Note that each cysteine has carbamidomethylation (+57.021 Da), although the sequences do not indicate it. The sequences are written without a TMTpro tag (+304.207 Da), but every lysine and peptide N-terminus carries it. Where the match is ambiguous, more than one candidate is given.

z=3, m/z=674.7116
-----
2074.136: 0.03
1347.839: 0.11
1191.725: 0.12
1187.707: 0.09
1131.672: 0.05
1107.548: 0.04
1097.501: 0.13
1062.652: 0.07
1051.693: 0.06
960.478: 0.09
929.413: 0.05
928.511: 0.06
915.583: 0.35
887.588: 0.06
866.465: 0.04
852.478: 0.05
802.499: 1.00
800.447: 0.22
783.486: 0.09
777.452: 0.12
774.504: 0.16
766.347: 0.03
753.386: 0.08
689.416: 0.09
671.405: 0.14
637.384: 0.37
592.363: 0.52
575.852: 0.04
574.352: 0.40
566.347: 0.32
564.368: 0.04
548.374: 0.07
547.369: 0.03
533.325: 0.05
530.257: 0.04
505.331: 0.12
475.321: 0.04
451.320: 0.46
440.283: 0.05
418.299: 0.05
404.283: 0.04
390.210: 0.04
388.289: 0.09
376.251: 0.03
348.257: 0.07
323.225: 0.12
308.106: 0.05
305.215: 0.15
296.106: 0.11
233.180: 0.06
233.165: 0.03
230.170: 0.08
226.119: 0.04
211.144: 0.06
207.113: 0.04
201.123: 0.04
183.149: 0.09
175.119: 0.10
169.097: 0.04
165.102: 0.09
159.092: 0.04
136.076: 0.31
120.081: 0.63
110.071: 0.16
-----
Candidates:
#1 SLSPLLFCYADK 98%
Precursor mass error: -1.1 ppm
Bond coverage: 10 of 11
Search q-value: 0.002
Order not shown by the fragments: S1-L2
Matched peaks:
120.081,imm F
136.076,imm Y
183.149,internal PL-CO
201.123,internal LS
211.144,internal PL
305.215,whole tag
308.106,internal FC
451.320,y1
505.331,b2
564.368,a3
566.347,y2
574.352,b3-H2O
592.363,b3
637.384,y3
671.405,b4-H2O
689.416,b4
774.504,a5
800.447,y4
802.499,b5
887.588,a6
915.583,b6
960.478,y5
1062.652,b7
1107.548,y6

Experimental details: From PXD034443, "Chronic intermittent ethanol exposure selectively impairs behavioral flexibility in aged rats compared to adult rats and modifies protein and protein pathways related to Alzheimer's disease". The sample material stems from Rattus norvegicus. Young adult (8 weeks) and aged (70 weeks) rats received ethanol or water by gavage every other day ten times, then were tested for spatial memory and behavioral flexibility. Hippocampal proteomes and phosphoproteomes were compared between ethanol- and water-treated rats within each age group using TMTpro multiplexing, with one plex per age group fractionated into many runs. Conditions of this sample: material: hippocampus; time: aged (70 weeks old at start); tmt mix: ethanol gavage and water gavage rats; fraction: 18. Proteins were subjected to digestion with trypsin. The instrument in this experiment was Q Exactive HF.